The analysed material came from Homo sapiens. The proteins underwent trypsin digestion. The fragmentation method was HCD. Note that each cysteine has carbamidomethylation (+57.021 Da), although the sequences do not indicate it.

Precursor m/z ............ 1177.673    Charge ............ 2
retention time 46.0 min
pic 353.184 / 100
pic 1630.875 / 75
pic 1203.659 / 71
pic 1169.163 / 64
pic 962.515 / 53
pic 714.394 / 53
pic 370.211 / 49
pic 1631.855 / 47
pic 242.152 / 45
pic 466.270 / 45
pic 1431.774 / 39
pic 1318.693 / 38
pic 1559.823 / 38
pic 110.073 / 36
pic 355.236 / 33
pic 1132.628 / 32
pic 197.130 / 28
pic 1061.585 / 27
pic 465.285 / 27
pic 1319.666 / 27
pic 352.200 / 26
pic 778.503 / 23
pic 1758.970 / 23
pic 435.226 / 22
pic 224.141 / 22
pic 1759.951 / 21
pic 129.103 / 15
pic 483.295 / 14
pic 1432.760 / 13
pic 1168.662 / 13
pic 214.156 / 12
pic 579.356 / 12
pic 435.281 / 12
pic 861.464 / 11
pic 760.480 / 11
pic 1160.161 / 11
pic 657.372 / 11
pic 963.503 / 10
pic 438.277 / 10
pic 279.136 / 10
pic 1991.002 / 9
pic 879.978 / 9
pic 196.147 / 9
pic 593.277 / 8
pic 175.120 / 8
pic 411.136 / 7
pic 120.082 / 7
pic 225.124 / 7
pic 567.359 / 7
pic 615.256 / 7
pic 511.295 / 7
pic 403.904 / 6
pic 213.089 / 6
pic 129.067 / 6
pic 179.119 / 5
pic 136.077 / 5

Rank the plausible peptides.
QLQLLKAQLDAAVTFGPSQVAR
Confidence: confident, 99%

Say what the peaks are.
| m/z | ion |
|---|---|
| 175.120 | y1 |
| 657.372 | y6 |
| 714.394 | y7 |
| 861.464 | y8 |
| 962.515 | y9 |
| 1061.585 | y10 |
| 1132.628 | y11 |
| 1203.659 | y12 |
| 1318.693 | y13 |
| 1431.774 | y14 |
| 1559.823 | y15 |
| 1630.875 | y16 |
| 1758.970 | y17 |
| 879.978 | y17++ |
| 242.152 | b2 |
| 370.211 | b3 |
| 483.295 | b4 |
| 224.141 | b2-H2O |
| 225.124 | b2-NH3 |
| 352.200 | b3-H2O |
| 353.184 | b3-NH3 |
| 465.285 | b4-H2O |
| 466.270 | b4-NH3 |
| 579.356 | b5-NH3 |
| 778.503 | b7-NH3 |
| 214.156 | a2 |
| 1168.662 | precursor-H2O++ |
| 1169.163 | precursor-NH3++ |
| 355.236 | int. LQL |
| 120.082 | imm. F |

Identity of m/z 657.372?
m/z 657.372 corresponds to y6, i.e. the last 6 residues (PSQVAR), charge 1+.